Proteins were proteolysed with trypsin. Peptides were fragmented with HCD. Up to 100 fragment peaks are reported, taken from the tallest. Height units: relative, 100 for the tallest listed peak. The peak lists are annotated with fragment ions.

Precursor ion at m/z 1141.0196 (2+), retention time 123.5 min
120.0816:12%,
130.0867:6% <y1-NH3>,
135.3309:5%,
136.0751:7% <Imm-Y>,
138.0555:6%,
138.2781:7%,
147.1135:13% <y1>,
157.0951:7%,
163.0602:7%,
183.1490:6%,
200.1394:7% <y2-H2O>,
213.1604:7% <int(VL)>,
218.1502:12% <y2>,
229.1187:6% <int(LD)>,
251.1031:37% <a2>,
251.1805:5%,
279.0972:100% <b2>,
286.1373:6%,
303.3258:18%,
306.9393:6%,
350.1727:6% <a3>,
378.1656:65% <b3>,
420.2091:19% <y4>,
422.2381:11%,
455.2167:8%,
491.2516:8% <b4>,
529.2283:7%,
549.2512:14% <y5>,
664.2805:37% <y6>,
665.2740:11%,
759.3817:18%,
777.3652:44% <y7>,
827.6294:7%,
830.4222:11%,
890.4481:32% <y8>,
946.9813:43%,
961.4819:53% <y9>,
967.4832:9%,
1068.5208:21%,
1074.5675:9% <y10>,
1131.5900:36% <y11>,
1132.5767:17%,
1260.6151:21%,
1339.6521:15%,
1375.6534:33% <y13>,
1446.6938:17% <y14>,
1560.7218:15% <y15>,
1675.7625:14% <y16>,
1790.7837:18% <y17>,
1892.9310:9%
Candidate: DYVLDDNADEGLALLDESDAK, probability 99%
Mass error: -1.5 ppm; Explained intensity: 68%; Backbone bonds with an ion: 17 of 20; Precursor neutral mass: 2280.025 Da; Peptide ends: one end was not made by the enzyme